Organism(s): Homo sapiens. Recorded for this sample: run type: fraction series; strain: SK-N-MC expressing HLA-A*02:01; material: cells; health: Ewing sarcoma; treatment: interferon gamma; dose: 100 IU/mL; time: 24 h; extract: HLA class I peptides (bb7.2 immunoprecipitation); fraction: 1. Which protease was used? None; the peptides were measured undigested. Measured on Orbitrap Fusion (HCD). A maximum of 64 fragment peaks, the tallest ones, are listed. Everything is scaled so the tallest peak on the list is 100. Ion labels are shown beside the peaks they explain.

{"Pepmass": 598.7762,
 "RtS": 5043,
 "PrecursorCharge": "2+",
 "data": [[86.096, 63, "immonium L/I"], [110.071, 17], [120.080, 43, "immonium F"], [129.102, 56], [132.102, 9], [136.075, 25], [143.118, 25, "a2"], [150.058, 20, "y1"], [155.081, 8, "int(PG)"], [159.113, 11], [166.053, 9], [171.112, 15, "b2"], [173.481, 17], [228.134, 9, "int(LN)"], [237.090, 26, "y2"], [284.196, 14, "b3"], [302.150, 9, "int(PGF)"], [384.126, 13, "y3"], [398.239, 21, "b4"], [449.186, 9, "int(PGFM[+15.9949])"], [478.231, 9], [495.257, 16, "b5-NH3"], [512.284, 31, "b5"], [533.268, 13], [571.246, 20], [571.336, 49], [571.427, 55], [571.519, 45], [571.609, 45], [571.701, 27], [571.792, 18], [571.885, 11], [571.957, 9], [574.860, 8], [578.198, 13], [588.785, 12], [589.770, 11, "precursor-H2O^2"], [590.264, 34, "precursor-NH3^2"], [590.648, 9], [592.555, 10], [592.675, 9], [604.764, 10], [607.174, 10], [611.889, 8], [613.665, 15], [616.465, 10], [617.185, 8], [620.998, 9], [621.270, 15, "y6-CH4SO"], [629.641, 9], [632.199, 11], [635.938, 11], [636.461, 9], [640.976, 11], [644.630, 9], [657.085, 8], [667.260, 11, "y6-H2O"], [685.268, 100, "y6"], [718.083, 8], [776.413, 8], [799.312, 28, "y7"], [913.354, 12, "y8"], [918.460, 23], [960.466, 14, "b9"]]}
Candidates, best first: {"GLLNNPGFM[+15.9949]SM": 0.99}
PTMs: oxidation on M9; Molecular formula: C51H81N13O16S2; Calculated mass: 1195.5366 Da; Precursor error: +1.1 ppm; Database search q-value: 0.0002; Protein match: Small glutamine-rich tetratricopeptide repeat-containing protein alpha (SGTA, O43765); Order not fixed by the main ion series: G1-L2, P6-F8